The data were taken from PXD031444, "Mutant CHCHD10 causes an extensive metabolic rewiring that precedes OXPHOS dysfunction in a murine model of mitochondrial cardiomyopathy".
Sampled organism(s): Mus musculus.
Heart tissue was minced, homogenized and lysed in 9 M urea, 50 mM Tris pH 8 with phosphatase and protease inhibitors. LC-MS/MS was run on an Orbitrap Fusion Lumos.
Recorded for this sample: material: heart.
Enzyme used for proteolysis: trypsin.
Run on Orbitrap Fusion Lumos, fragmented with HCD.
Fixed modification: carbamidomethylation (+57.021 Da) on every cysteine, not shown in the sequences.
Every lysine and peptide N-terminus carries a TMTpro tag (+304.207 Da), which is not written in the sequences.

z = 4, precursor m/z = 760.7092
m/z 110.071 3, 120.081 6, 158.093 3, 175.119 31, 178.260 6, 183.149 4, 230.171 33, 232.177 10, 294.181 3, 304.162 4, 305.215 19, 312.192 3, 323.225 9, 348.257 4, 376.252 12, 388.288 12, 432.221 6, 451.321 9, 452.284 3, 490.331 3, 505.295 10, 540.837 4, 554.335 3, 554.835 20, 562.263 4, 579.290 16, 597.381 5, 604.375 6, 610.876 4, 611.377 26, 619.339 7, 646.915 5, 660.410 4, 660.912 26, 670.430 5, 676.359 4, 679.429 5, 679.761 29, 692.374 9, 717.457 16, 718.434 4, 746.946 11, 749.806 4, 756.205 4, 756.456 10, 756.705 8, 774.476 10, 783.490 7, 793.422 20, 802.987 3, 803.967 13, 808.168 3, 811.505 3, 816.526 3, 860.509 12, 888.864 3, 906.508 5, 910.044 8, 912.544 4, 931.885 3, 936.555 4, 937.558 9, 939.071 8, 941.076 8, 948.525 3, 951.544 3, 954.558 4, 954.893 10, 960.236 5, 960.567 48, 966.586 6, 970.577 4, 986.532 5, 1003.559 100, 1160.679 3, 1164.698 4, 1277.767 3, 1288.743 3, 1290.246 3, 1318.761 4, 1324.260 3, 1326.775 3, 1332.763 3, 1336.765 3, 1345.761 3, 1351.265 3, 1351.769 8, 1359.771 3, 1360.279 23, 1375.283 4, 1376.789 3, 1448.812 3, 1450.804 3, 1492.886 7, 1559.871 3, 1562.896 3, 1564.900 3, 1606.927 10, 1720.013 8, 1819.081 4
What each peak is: 175.119 = y1; 304.162 = y2; 432.221 = y3; 579.290 = y4; 692.374 = y5; 793.422 = y6; 906.508 = y7; 1003.559 = y8; 718.434 = y9(2+); 1492.886 = y10; 746.946 = y10(2+); 1606.927 = y11; 803.967 = y11(2+); 1720.013 = y12; 860.509 = y12(2+); 1819.081 = y13; 910.044 = y13(2+); 966.586 = y14(2+); 888.864 = y18(3+); 376.252 = b1; 505.295 = b2; 619.339 = b3; 676.359 = b4; 554.835 = b5(2+); 611.377 = b6(2+); 660.912 = b7(2+); 717.457 = b8(2+); 774.476 = b9(2+); 802.987 = b10(2+); 679.761 = b11(3+); 749.806 = b13(3+); 783.490 = b14(3+); 158.093 = y1-NH3; 562.263 = y4-NH3; 986.532 = y8-NH3; 348.257 = a1; 756.205 = prec-H2O(4+); 756.456 = prec-NH3(4+); 294.181 = int PIT-H2O; 312.192 = int PIT; 490.331 = int GK; 604.375 = int NGK; 120.081 = imm F; 305.215 = tag ion; 756.705 = prec-NH3(4+)+i
Candidate: AENGKLVINGKPITIFQER
Probability: 99%
Mods: only the fixed ones | Calculated monoisotopic mass: 3038.8062 Da | Precursor error: +0.5 ppm | Intensity explained: 61% | Cleavages seen: 18 of 18 | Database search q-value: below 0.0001 | Order taken from the database: none